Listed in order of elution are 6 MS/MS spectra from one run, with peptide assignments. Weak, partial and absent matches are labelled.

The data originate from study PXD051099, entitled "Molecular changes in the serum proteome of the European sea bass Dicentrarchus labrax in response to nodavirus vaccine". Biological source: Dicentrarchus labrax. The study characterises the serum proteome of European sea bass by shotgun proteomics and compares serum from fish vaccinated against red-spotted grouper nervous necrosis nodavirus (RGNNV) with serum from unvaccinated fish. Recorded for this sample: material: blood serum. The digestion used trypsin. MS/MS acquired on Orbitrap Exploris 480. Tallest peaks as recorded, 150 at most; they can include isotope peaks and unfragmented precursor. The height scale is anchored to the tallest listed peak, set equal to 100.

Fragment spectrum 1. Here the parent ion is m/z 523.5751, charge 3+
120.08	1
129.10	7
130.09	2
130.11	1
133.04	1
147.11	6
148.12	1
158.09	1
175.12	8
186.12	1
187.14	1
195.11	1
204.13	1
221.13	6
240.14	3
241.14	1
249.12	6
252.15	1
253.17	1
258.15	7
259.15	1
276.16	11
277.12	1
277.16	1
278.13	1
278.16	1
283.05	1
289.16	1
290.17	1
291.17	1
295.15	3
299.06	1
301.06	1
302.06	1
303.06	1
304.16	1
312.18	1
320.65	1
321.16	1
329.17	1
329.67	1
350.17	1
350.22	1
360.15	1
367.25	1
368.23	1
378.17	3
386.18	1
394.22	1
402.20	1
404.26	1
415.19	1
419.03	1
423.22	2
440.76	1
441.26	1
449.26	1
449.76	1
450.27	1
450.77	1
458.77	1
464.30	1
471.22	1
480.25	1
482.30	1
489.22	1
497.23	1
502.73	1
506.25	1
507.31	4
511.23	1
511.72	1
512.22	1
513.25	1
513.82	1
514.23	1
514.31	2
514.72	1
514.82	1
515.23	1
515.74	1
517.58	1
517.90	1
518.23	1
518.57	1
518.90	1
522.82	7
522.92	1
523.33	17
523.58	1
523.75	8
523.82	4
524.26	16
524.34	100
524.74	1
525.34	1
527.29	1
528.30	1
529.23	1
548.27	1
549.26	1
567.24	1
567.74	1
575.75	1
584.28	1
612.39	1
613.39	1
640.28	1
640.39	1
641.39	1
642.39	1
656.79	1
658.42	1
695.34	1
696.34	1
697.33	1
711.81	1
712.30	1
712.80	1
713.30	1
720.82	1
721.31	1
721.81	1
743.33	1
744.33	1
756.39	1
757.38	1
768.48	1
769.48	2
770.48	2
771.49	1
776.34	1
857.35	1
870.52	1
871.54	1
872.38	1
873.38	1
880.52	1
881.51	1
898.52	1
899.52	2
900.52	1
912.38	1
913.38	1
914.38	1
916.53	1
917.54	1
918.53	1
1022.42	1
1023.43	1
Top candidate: KQREN(deam)GC(cam)FEQSGK
ID confidence: 95%
What each peak is: b2-H2O^2+ (120.08), y1-H2O (129.10), y1-NH3 (130.09), y1-H2O 13C (130.11), imm(C(cam)) (133.04), y1 (147.11), y1 13C (148.12), y2-H2O (186.12), y2 (204.13), b2-NH3 (240.14), b2-NH3 13C (241.14), y3 (291.17), b5-NH3^2+ (320.65), b5-NH3^2+ 13C (321.16), b5^2+ (329.17), y4-NH3 (402.20), b8^2+ (511.23), precursor-H2O^3+ (517.58), precursor-NH3^3+ (517.90), precursor-NH3^3+ 13C (518.23), precursor-NH3^3+ 13C2 (518.57), precursor^3+ (523.58), y5 (548.27), b9-NH3^2+ (567.24), b9-NH3^2+ 13C (567.74), b9^2+ (575.75), y11^2+ (656.79), y6 (695.34), y6 13C (696.34), b6-NH3 (697.33), b12^2+ (711.81), y12-NH3^2+ (712.30), y12-NH3^2+ 13C (712.80), y12-NH3^2+ 13C2 (713.30), y12^2+ (720.82), y12^2+ 13C (721.31), y12^2+ 13C2 (721.81), b7-NH3 (857.35), y8 (912.38)

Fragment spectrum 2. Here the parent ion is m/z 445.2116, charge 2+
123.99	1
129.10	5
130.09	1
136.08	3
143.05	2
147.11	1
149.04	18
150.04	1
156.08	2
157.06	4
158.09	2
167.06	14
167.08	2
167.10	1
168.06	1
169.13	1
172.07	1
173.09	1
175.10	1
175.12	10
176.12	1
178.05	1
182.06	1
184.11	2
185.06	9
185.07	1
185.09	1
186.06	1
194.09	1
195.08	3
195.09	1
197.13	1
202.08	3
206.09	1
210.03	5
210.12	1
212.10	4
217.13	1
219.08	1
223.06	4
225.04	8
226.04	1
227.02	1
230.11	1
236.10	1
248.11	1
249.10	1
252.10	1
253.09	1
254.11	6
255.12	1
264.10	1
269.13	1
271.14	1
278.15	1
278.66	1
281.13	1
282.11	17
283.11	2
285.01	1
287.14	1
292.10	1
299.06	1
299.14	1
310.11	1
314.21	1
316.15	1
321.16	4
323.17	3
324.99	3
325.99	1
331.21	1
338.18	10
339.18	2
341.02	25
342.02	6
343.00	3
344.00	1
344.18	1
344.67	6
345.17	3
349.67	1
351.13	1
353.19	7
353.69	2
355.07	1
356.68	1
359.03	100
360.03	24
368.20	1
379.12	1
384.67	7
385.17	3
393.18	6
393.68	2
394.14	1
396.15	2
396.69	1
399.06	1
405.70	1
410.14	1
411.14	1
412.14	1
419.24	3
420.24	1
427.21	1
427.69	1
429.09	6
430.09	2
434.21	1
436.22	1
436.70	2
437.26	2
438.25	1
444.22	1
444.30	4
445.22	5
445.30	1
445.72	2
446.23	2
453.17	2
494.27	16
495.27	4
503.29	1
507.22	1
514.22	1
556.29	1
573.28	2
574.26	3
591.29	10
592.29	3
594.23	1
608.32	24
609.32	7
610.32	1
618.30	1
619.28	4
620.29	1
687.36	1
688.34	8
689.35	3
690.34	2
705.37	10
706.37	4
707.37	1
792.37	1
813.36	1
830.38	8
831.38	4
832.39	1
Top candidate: SN(-nh3)PNGVYR
ID confidence: 70%
What each peak is: imm(Y) (136.08), a2 (157.06), y1-NH3 (158.09), y1 (175.12), y1 13C (176.12), b2 (185.06), b2 13C (186.06), a3 (254.11), a3 13C (255.12), b3-H2O (264.10), PNG internal (269.13), NGV internal (271.14), b3 (282.11), b3 13C (283.11), y2-NH3 (321.16), y2 (338.18), y2 13C (339.18), y6-NH3^2+ (344.67), y6-NH3^2+ 13C (345.17), y6^2+ (353.19), y6^2+ 13C (353.69), PNGV internal (368.20), b4-NH3 (379.12), y7-NH3^2+ (393.18), y7-NH3^2+ 13C (393.68), b4 (396.15), y3-H2O (419.24), precursor-NH3^2+ (436.70), y3 (437.26), b5 (453.17), y4 (494.27), y4 13C (495.27), y5-NH3 (591.29), y5-NH3 13C (592.29), y5 (608.32), y5 13C (609.32), y5 13C2 (610.32), y6-NH3 (688.34), y6-NH3 13C (689.35), y6 (705.37), y6 13C (706.37)

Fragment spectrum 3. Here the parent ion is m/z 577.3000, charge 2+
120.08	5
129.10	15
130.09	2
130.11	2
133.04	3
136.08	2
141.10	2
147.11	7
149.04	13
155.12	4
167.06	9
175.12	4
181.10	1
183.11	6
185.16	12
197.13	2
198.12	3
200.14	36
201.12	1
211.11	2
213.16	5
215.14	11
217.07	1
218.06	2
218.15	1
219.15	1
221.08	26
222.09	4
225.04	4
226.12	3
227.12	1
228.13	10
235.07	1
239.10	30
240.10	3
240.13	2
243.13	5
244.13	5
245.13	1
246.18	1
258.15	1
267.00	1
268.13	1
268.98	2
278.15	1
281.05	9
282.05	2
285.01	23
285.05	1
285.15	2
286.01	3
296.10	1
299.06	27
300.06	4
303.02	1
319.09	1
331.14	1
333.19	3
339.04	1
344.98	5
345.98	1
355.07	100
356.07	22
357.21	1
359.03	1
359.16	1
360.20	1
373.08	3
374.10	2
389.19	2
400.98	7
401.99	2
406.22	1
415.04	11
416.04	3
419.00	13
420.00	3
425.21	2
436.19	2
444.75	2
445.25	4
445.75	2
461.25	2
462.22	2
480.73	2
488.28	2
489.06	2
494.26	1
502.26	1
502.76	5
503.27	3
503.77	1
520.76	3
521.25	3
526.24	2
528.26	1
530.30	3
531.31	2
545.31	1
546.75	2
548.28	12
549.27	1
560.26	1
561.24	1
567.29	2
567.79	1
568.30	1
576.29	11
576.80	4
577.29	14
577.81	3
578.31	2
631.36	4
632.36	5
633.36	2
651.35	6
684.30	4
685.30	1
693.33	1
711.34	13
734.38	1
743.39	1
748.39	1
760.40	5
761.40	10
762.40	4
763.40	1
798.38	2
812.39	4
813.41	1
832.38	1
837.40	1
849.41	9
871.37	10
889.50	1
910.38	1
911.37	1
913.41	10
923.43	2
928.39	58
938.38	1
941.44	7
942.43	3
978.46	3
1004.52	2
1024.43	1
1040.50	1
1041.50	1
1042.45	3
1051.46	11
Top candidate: LVEKYDQMK
ID confidence: 90%
What each peak is: y1-H2O (129.10), y1-NH3 (130.09), y1-H2O 13C (130.11), imm(Y) (136.08), y1 (147.11), a2 (185.16), b2 (213.16), y2 (278.15), y3-NH3 (389.19), y7-H2O^2+ (462.22), y8^2+ (520.76), y5 (684.30), y5 13C (685.30), b6 (748.39), y6 (812.39), y6 13C (813.41), y7-H2O (923.43), y7 (941.44), y7 13C (942.43)

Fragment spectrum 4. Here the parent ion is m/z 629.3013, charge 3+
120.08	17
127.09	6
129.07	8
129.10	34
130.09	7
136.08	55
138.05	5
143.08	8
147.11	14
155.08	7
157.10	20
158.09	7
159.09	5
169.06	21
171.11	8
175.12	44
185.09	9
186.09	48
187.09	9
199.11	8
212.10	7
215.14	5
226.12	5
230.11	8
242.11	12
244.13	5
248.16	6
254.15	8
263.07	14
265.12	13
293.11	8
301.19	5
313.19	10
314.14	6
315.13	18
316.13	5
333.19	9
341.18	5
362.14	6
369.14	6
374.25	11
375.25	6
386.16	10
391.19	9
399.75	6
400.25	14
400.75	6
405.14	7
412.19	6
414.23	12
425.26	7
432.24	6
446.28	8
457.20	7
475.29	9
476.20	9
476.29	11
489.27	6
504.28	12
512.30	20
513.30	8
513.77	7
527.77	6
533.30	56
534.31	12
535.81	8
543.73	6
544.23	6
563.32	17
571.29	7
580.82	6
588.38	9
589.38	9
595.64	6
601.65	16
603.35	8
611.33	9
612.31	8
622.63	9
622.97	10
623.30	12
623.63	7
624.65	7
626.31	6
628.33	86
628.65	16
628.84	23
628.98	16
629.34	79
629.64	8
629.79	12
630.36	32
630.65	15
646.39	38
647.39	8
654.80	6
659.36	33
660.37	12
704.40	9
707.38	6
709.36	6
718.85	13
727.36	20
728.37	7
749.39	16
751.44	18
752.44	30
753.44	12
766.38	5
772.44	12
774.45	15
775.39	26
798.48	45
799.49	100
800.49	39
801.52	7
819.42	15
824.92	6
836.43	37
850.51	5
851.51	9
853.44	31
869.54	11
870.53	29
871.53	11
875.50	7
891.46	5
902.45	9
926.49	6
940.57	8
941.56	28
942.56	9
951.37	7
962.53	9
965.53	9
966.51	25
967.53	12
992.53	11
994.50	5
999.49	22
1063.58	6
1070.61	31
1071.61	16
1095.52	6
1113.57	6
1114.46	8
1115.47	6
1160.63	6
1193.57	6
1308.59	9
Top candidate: INQDRQDGYIFSLHR, carrying an aluminium ion in place of three protons (+23.958 Da) at an undetermined site
ID confidence: 75%
What each peak is: imm(F) (120.08), imm(Y) (136.08), y1-NH3 (158.09), y1 (175.12), y3 (425.26), b8^2+ (476.20), y4 (512.30), y4 13C (513.30), y5 (659.36), y5 13C (660.37), y6 (772.44), b8 (951.37), y8 (992.53), b9 (1114.46)

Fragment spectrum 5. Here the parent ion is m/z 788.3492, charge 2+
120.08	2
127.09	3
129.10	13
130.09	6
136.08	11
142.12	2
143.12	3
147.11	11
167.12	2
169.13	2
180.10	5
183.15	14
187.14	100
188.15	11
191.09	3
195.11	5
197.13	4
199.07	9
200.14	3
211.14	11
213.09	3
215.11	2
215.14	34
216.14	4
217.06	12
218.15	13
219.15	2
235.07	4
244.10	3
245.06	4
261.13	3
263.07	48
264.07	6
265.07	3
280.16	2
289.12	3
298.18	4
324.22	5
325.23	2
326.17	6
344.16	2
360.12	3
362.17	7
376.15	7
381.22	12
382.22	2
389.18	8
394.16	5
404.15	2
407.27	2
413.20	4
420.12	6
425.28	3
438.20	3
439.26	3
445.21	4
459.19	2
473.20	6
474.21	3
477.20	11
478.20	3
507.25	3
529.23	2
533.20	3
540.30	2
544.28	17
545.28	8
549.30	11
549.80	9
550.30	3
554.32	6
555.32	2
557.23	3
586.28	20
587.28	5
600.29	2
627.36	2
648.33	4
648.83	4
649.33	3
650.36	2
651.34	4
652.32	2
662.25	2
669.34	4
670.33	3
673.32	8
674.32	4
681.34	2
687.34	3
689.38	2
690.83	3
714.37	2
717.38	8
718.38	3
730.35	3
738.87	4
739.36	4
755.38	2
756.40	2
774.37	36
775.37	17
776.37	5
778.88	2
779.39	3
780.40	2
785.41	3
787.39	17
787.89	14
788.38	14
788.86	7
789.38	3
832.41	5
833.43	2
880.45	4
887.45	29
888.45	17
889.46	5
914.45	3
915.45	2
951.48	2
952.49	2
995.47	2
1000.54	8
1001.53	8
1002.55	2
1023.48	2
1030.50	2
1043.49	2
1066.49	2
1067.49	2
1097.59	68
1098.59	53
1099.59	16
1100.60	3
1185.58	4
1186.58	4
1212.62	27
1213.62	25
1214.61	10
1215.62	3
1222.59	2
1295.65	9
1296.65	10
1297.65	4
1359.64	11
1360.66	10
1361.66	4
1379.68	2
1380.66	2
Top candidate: no reliable match

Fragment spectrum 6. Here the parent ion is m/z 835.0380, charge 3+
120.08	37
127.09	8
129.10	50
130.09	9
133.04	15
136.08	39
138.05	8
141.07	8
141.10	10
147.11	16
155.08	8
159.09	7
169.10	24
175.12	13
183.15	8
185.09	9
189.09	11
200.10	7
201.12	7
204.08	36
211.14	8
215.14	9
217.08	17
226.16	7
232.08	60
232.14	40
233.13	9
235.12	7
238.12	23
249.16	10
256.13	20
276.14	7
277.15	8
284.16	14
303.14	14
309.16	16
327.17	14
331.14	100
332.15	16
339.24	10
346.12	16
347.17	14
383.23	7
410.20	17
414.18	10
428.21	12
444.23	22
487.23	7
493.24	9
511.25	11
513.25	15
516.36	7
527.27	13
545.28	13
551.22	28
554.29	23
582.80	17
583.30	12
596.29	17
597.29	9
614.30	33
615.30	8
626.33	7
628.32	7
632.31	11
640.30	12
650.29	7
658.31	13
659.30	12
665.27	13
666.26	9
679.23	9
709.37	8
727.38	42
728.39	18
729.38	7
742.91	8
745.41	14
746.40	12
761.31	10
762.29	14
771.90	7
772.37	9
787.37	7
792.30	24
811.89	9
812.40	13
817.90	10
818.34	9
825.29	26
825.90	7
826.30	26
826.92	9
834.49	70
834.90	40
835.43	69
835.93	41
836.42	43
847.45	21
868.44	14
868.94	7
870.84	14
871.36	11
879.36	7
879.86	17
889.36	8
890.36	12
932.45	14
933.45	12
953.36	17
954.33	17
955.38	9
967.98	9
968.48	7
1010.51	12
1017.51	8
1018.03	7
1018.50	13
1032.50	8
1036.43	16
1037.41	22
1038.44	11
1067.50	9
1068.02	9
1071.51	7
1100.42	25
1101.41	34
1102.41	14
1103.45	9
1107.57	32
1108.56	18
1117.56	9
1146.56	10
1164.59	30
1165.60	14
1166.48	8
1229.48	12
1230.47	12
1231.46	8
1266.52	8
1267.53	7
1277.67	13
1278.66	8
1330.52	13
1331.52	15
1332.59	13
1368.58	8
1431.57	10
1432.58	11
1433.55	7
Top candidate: C(cam)AVITSIPASATTEFQC(cam)NGM(ox)DGR picked at isotope +1
ID confidence: 70%
Other contenders: C(cam)AVITSIPASATTEFQ(deam)C(cam)NGM(ox)DGR (confidence 10%)
A deamidated peptide is hard to tell from a heavier isotope of the unmodified one.
What each peak is (first sequence): imm(F) (120.08), a1 (133.04), y1 (175.12), a2 (204.08), b2 (232.08), y2 (232.14), PAS-H2O internal (238.12), PAS internal (256.13), a3 (303.14), PASA internal (327.17), b3 (331.14), TTE internal (332.15), y3 (347.17), PASAT internal (428.21), b4 (444.23), y5-CH4SO (487.23), b5-H2O (527.27), b5 (545.28), y5 (551.22), b6-H2O (614.30), b6-H2O 13C (615.30), b6 (632.31), y6 (665.27), b7-H2O (727.38), b7-H2O 13C (728.39), y7 (825.29), y16-NH3^2+ (870.84), y16^2+ (879.36), y8-CH4SO (889.36), y8-CH4SO 13C (890.36), y8 (953.36), y9-CH4SO (1036.43), y9 (1100.42), y10 (1229.48), y11-CH4SO (1266.52), y11-CH4SO 13C (1267.53), y11 (1330.52), y11 13C (1331.52), y12 (1431.57), y12 13C (1432.58)